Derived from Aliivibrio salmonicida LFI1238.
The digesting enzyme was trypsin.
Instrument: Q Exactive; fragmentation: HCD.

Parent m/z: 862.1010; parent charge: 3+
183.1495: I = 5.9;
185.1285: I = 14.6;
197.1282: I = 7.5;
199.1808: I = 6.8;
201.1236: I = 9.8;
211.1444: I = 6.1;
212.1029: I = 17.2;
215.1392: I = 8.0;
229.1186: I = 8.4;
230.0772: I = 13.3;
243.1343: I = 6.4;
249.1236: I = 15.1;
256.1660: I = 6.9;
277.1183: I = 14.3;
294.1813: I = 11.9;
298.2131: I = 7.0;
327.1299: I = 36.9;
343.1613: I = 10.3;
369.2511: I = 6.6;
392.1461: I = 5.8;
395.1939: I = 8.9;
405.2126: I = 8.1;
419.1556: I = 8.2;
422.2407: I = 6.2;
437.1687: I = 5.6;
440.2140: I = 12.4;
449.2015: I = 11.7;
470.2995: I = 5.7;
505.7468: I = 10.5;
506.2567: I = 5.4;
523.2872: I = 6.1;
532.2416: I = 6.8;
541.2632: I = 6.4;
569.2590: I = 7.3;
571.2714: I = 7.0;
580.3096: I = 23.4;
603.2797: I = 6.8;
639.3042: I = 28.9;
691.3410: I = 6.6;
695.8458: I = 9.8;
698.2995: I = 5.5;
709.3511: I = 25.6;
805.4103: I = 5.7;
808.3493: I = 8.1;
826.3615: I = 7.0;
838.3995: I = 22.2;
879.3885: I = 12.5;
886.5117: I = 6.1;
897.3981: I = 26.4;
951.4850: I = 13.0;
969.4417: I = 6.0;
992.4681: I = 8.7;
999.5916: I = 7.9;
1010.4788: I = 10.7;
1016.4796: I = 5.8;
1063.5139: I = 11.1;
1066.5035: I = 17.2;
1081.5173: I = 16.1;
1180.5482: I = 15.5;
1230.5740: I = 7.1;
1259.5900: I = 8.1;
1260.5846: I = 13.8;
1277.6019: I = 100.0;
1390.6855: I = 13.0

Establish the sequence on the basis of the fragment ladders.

The uncharged mass of the precursor at m/z 862.1010 (3+) is 2583.281 Da.

y ions, from the C-terminus, starting at water plus a proton (19.018):
y2 294.1813: +275.1635 = a gap consistent with F + K
y3 422.2407: +128.0594 = Q
y4 523.2872: +101.0465 = T
y5 580.3096: +57.0224 = G
y6 709.3511: +129.0415 = E
y7 838.3995: +129.0484 = E
y8 951.4850: +113.0855 = L/I
y9 1066.5035: +115.0185 = D
y10 1180.5482: +114.0447 = N
y11 1277.6019: +97.0537 = P
y12 1390.6855: +113.0836 = L/I
Going from the last y ion to the whole peptide (MH+): 1193.60 = a gap, not read here

Reading from the N-terminal end, the b series starts at a proton (1.007):
b2 277.1183: +276.1110 = a gap consistent with E + F
b3 392.1461: +115.0278 = D
b 826.3615: +434.2154 = a gap, not read here
b 897.3981: +71.0366 = A
b 1010.4788: +113.0807 = L/I
b 1081.5173: +71.0385 = A

Given the precursor mass, the b ion at 1081.5173 and the y ion at 1390.6855 break bonds that are 113.09 apart: L/I

Sequence with mass gaps: (276.1110 Da)D(434.2154 Da)ALALLPNDLEEGTQ(275.1635 Da). Mass does not tell L from I, so L stands for either.

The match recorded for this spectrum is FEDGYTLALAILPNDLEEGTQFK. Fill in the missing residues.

276.1110 Da is FE, whose residues add up to 276.111.
434.2154 Da is GYTL, whose residues add up to 434.217.
275.1635 Da is FK, whose residues add up to 275.163.
The whole peptide comes to 2583.274 Da, against 2583.281 measured.

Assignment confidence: high
Fragment matches: y11 = 1277.6019 | int PND = 327.1299 | y11^2 = 639.3042 | b8 = 897.3981 | y6 = 709.3511 | y5 = 580.3096 | y7 = 838.3995 | int PN = 212.1029 | y9 = 1066.5035 | b10 = 1081.5173 | y10 = 1180.5482 | a2 = 249.1236 | int LA = 185.1285 | b2 = 277.1183 | y11-17 = 1260.5846 | int ND = 230.0772 | y12 = 1390.6855 | y8 = 951.4850 | b8-18 = 879.3885 | int LPND = 440.2140 | y2 = 294.1813 | b10-18 = 1063.5139 | b9 = 1010.4788 | int NDL = 343.1613 | y12^2 = 695.8458 | int DL-28 = 201.1236 | b9-18 = 992.4681 | int DL = 229.1186 | b7-18 = 808.3493 | y11-18 = 1259.5900 | y3-17 = 405.2126 | int TL = 215.1392 | int TL-18 = 197.1282 | int PNDLE = 569.2590 | b7 = 826.3615 | int LAL = 298.2131 | int ALA = 256.1660 | int LALA = 369.2511 | y6-18 = 691.3410 | int LE = 243.1343 | y3 = 422.2407 | y4 = 523.2872 | int LP = 211.1444 | int LP-28 = 183.1495 | b3 = 392.1461 | int DGYT = 437.1687 | int PNDLEE = 698.2995 | y4-17 = 506.2567